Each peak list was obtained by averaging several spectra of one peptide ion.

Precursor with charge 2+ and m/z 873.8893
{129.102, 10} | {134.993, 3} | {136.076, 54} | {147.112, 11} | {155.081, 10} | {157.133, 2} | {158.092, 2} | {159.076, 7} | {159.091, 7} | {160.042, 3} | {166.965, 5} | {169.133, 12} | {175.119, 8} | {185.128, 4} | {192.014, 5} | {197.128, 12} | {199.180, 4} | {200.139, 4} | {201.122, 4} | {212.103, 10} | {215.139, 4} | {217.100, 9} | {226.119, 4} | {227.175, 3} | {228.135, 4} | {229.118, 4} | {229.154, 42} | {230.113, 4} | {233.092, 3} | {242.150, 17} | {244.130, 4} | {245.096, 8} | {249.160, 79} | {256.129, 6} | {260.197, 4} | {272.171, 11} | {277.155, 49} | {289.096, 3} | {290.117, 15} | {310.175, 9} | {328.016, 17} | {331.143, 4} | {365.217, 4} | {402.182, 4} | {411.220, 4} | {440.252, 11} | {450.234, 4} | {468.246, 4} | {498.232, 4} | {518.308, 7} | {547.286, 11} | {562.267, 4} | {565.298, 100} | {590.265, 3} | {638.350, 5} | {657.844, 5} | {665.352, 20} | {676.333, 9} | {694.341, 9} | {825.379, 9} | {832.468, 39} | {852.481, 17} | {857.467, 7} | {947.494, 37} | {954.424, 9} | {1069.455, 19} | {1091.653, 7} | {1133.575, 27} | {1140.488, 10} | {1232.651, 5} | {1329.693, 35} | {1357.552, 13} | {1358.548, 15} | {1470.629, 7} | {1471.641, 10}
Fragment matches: 129.102: y1-H2O+ | 136.076: imm Y | 147.112: y1+ | 155.081: int(PG) | 159.076: int(GT) | 199.180: int(LL-CO) | 217.100: int(LC) | 227.175: int(LL) | 249.160: a2+ | 256.129: int(PGT) | 277.155: b2+ | 289.096: int(CNA) | 310.175: y2+ | 331.143: int(LCN) | 402.182: int(LCNA) | 411.220: y3+ | 450.234: y4-H2O+ | 468.246: y4+ | 547.286: y5-H2O+ | 565.298: y5+ | 590.265: b5-NH3+ | 676.333: y6-H2O+ | 694.341: y6+ | 825.379: y7+ | 954.424: y8+ | 1069.455: y9+ | 1140.488: y10+ | 1357.552: y12+ | 1358.548: y12+ M+1 | 1470.629: y13+ | 1471.641: y13+ M+1
Top hit: YLLCNADEMEPGTYK [0.99]
PTMs: none | Chemical formula: C76H115N17O26S2 | Share of listed intensity explained: 52% | Backbone bonds with an ion: 12 of 14 | Source protein: NADH-quinone oxidoreductase subunit F (nuoF, P31979) | Residues: 86-100 | Taxon: Escherichia coli | Stretches of unproven order: Y1-L2, C4-N5

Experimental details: The sample analysed here came from Escherichia coli. Fragmentation was done with HCD.